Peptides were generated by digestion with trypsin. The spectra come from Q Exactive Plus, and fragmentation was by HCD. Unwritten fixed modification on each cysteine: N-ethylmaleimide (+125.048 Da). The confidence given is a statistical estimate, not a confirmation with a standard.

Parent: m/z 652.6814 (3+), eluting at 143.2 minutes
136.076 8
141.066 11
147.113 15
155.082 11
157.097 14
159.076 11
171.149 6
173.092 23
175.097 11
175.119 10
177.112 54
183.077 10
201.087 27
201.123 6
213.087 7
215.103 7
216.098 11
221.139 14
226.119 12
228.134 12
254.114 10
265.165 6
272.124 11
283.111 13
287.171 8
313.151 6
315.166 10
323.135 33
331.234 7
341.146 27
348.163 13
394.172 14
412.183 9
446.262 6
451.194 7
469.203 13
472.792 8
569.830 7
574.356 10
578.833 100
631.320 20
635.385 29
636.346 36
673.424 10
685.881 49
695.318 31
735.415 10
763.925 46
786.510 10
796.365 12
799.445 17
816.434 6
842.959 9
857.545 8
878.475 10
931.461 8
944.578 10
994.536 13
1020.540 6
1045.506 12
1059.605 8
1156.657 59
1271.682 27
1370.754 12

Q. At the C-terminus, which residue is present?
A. It is lysine (K).

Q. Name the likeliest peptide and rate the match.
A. EAASAGVVDPDSALVKDLAK, probability 99%

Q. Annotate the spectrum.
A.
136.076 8 ?
141.066 11 internal AS-H2O
147.113 15 y1
155.082 11 ?
157.097 14 internal GV
159.076 11 internal AS
171.149 6 ?
173.092 23 a2
175.097 11 ?
175.119 10 ?
177.112 54 ?
183.077 10 b2-H2O
201.087 27 b2
201.123 6 y2-NH3
213.087 7 internal DP
215.103 7 internal VD
216.098 11 internal SAG
221.139 14 ?
226.119 12 ?
228.134 12 internal AGV
254.114 10 b3-H2O
265.165 6 ?
272.124 11 b3
283.111 13 ?
287.171 8 ?
313.151 6 ?
315.166 10 internal SAGV
323.135 33 ?
331.234 7 y3
341.146 27 b4-H2O
348.163 13 ?
394.172 14 ?
412.183 9 b5-H2O
446.262 6 y4
451.194 7 ?
469.203 13 b6-H2O
472.792 8 y9++
569.830 7 y11-H2O++
574.356 10 y5
578.833 100 y11++
631.320 20 ?
635.385 29 ?
636.346 36 y12++
673.424 10 y6
685.881 49 y13++
695.318 31 ?
735.415 10 y14++
763.925 46 y15++
786.510 10 y7
796.365 12 ?
799.445 17 y16++
816.434 6 ?
842.959 9 y17++
857.545 8 y8
878.475 10 y18++
931.461 8 ?
944.578 10 y9
994.536 13 ?
1020.540 6 ?
1045.506 12 ?
1059.605 8 y10
1156.657 59 y11
1271.682 27 y12
1370.754 12 y13

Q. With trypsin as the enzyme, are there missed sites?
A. Yes: after K16 (1 in all).